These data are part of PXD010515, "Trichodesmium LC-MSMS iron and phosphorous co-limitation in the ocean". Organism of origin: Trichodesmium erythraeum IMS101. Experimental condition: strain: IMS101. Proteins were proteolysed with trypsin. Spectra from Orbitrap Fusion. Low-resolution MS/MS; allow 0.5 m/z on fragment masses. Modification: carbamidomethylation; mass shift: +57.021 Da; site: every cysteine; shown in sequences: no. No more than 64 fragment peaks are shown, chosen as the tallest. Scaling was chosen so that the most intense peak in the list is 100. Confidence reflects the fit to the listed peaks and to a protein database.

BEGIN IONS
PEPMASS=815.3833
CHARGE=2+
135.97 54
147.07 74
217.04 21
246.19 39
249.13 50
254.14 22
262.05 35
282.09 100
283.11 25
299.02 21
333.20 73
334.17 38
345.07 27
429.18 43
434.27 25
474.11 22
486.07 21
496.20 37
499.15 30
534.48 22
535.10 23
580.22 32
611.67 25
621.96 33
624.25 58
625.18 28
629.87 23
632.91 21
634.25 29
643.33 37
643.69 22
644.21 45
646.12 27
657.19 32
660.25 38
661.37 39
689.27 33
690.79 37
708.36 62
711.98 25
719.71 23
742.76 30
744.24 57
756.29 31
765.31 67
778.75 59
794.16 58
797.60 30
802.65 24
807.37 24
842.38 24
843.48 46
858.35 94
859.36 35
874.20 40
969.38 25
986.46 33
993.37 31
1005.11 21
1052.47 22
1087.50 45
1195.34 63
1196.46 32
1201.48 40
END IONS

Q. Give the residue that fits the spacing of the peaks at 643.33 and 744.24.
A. The match is threonine (T): gap 100.91, residue mass 101.05.

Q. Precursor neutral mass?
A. Mass (neutral) 1628.752 Da, computed as (m/z − 1.00728) × 2.

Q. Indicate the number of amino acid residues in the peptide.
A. The peptide has 14 residues.

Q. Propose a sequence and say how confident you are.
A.
1. [-17.0265]-QAVM[+15.9949]NTQNTFYSVK (confidence 99%)

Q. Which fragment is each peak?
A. 282.09 b3+, 858.35 y7+, 147.07 y1+, 333.20 y3+, 744.24 y6+, 135.97 imm(Y), 1087.50 y9+, 644.21 b6+, 429.18 b4+, 1201.48 y10+, 246.19 y2+, 643.33 y5+, 496.20 y4+, 859.36 y7+ iso1, 986.46 y8+, 969.38 b9-H2O+, 254.14 a3+

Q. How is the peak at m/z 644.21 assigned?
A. m/z 644.21 represents b6+, namely the first 6 residues (QAVMNT), charge 1+.

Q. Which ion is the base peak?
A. The ion observed at m/z 282.09 is b3+. It represents the first 3 residues (QAV), charge 1+.